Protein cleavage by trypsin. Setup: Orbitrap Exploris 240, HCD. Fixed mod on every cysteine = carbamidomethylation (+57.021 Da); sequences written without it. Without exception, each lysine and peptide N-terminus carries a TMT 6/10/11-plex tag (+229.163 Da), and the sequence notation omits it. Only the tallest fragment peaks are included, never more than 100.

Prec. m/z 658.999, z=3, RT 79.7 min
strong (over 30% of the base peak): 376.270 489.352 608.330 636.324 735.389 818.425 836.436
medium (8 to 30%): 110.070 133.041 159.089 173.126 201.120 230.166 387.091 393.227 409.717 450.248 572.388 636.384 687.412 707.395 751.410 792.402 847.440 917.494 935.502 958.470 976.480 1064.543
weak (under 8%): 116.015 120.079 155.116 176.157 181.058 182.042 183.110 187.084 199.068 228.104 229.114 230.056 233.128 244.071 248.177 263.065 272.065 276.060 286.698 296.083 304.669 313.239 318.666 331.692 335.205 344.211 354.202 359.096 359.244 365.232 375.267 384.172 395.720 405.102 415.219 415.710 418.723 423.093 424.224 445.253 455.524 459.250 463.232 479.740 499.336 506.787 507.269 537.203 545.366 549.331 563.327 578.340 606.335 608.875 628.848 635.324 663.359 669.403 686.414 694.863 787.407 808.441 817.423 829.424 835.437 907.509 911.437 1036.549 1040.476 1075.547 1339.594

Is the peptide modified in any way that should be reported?
Yes. Mods: oxidation on M10.

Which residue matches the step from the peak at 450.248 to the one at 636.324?
Observed difference: 186.076. Matching residue: tryptophan (W). Residue mass: 186.079.

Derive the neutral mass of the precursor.
From (m/z − 1.00728) × 3 we get 1973.975 Da.

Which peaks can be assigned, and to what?
133.041: imm. C(cam)
159.089: imm. W
173.126: int. VT-CO
183.110: int. VT-H2O
201.120: int. VT
229.114: int. VE
230.166: intact tag
263.065: int. DM[Oxidation]
276.060: int. CD
359.244: y1-NH3
365.232: a1
376.270: y1
387.091: int. ECD-H2O
393.227: b1
405.102: int. ECD
423.093: int. CDM[Oxidation]
450.248: b2
489.352: y2
572.388: y3-CH4SO
608.330: a3
636.324: b3
636.384: y3
687.412: y4-CH4SO
707.395: a4
735.389: b4
751.410: y4
808.441: a5
818.425: b5-H2O
836.436: b5
847.440: y5-CH4SO
907.509: a6
911.437: y5
917.494: b6-H2O
935.502: b6
976.480: y6-CH4SO
1036.549: a7
1040.476: y6
1064.543: b7
1075.547: y7-CH4SO
1339.594: b9

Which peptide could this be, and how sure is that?
YGWVTVECDM[Oxidation]LK
Reliability: 99%

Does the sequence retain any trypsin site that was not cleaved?
Missed cleavages: none.

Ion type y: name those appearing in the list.
y1, y2, y3, y4, y5 and y6.

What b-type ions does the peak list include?
b1, b2, b3, b4, b5, b6, b7 and b9.

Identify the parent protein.
Zinc finger C3HC-type protein 1 (Zc3hc1, Q80YV2), residues 105 to 116.